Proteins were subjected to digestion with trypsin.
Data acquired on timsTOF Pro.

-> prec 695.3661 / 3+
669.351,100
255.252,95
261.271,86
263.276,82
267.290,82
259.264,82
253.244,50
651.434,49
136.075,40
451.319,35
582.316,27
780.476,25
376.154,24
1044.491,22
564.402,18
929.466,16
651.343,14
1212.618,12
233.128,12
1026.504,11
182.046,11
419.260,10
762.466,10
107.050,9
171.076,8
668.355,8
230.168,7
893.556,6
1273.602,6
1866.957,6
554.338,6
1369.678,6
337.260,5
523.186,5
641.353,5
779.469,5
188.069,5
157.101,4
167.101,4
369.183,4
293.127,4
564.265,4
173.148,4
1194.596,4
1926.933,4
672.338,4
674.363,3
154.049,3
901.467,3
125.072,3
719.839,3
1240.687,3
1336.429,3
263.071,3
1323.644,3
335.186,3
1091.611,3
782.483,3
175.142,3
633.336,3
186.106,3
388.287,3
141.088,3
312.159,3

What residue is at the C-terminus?
It is lysine (K).

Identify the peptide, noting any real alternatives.
(tmtpro)-NYSPYDM(ox)LESIK(tmtpro)
Confidence: confident, 99%

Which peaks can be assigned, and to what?
451.319 y1 | 564.402 y2 | 651.434 y3 | 780.476 y4 | 893.556 y5 | 419.260 b1 | 582.316 b2 | 669.351 b3 | 929.466 b5 | 1044.491 b6 | 762.466 y4-H2O | 651.343 b3-H2O | 641.353 a3 | 901.467 a5 | 376.154 internal DM(ox)L | 523.186 internal PYDM(ox) | 136.075 immonium Y

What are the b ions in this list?
b1, b2, b3, b5 and b6.

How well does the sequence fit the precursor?
The expected m/z is 695.3670, making the error -1.4 ppm.

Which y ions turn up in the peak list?
y1, y2, y3, y4 and y5.

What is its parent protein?
Annexin (Anxa2, A0A8C2QG32), residues 234 to 245.